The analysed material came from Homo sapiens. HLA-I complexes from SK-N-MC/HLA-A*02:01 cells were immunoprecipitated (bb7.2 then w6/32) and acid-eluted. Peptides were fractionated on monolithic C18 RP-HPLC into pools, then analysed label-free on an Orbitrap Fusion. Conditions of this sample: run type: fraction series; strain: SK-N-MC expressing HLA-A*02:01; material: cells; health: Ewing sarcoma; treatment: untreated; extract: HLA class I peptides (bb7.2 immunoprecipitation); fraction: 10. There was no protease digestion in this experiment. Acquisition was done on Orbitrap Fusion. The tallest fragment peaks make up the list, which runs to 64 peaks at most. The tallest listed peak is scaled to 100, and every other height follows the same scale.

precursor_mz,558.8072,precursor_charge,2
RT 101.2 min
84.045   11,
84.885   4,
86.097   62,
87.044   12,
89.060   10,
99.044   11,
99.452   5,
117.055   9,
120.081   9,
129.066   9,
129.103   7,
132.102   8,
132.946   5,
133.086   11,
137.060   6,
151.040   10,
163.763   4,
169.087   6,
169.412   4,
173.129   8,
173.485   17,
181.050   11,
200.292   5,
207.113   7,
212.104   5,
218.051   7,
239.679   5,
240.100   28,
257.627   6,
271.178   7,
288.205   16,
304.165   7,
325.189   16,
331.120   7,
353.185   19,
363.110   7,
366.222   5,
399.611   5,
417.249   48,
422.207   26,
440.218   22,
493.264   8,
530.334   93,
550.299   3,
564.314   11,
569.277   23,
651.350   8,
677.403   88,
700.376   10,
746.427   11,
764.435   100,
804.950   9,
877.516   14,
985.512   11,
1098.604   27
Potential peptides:
1. [Gln->pyro-Glu]-QQLSFIERL (confident)
Modified residues: cyclisation to pyroglutamate on the N-terminus; Chemical formula: C51H81N13O15; Theoretical neutral mass: 1115.5975 Da; Bonds covered: 7 of 8; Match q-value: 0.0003; Protein: Transformation/transcription domain-associated protein (TRRAP, Q9Y4A5); Residues: 2899-2907
Explained peaks:
ion	m/z
y6+	764.435
y4+	530.334
y5+	677.403
imm L/I	86.097
y3+	417.249
b2+	240.100
b4-H2O+	422.207
b5-H2O+	569.277
b4+	440.218
b3+	353.185
a3+	325.189
y2+	288.205
y7+	877.516
y6-H2O+	746.427
b8+	985.512
a1+	84.045
b6+	700.376
imm F	120.081
y1+	132.102
b8++	493.264
y2-NH3+	271.178
a2+	212.104
precursor-NH3++	550.299